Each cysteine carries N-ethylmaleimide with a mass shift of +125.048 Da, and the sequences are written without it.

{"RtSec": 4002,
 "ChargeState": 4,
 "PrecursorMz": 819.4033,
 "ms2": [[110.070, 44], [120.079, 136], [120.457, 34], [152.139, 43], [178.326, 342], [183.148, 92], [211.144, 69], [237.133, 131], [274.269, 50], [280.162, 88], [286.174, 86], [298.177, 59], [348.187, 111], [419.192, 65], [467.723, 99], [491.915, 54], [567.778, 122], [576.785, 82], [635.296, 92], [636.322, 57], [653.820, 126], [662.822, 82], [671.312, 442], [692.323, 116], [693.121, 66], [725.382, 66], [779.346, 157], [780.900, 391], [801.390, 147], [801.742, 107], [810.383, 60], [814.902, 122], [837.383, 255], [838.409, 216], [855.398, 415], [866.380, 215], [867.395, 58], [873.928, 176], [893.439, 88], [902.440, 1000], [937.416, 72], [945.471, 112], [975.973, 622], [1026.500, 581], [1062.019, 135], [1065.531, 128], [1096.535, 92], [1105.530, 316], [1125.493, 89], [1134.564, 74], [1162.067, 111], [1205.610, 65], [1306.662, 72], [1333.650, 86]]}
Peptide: VHSEFAPSPLSATFGADARPLSVASSGSAEGGSK
Match confidence: 99%
Alternatives: nothing close
Monoisotopic mass: 3273.5902 Da; Error: -1.9 ppm; Matched intensity: 83%; Backbone bonds with an ion: 19 of 33; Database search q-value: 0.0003; Protein match: Endoplasmic reticulum junction formation protein lunapark (FGENESH: predicted gene_2.153, A0A0K3C8D3); Neutral mass: 3273.584 Da
Peak assignments: 110.070 imm H, 120.079 imm F, 183.148 PL-CO internal, 211.144 PL internal, 237.133 b2, 280.162 SPL-H2O internal, 298.177 SPL internal, 348.187 y4, 419.192 b8-H2O^2, 467.723 b9-H2O^2, 567.778 b11-H2O^2, 576.785 b11^2, 635.296 y7, 653.820 b13-H2O^2, 662.822 b13^2, 671.312 b6, 692.323 y8, 779.346 y9, 780.900 y17^2, 814.902 p-H2O^4, 837.383 b8-H2O, 838.409 y18^2, 855.398 b8, 866.380 y10, 873.928 y19^2, 893.439 y20-H2O^2, 902.440 y20^2, 937.416 y11, 975.973 y21^2, 1026.500 y22^2, 1062.019 y23^2, 1065.531 b10, 1096.535 y24-H2O^2, 1105.530 y24^2, 1134.564 b11-H2O, 1162.067 y25^2, 1333.650 y15

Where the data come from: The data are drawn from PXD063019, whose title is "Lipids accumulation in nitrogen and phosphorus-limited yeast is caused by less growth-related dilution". Species listed for the study: Yarrowia lipolytica and Rhodotorula toruloides. Sample conditions: strain: IFO0880; material: cells; method: label-free data-dependent acquisition, Orbitrap Fusion Lumos. The peptides result from digestion with trypsin. Fragment ions were generated by HCD.